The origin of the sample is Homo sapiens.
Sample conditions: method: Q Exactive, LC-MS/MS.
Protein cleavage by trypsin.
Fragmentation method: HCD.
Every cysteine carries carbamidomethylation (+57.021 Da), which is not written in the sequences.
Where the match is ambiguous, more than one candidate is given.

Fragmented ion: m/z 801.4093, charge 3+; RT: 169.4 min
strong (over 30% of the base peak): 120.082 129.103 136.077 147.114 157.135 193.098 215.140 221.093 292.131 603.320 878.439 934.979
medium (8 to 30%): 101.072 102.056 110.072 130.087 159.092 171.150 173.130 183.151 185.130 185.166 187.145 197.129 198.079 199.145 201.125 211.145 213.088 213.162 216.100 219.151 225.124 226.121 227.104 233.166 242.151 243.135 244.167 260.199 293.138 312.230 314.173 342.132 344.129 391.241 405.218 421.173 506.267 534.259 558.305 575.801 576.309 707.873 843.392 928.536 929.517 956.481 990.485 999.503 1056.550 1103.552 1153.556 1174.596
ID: GYAIELPEDIEENRAVPDMLK (confident)
PTMs: none
Precursor mass error: +9.4 ppm
Protein: Tudor and KH domain-containing protein (TDRKH, Q9Y2W6)
Protein's organism: Homo sapiens
Precursor neutral mass: 2401.206 Da
Order not shown by the fragments: G1-Y2, P7-D9, I10-V16
Annotated peaks: y1 147.114; y2 260.199; y3 391.241; y4 506.267; y5 603.320; y12 2+ 707.873; y15 2+ 878.439; y16 2+ 934.979; y17 2+ 999.503; b2 221.093; b3 292.131; b4 405.218; b5 534.259; y1-H2O 129.103; y1-NH3 130.087; a2 193.098; int(AI-CO) 157.135; int(LP-CO) 183.151; int(AI) 185.130; int(VP) 197.129; int(LP) 211.145; int(PD) 213.088; int(IE-CO) 215.140; int(IE-H2O) 225.124; int(PE) 227.104; int(IE) 243.135; int(AIE) 314.173; int(PED) 342.132; int(PDM) 344.129; imm(E) 102.056; imm(Y) 136.077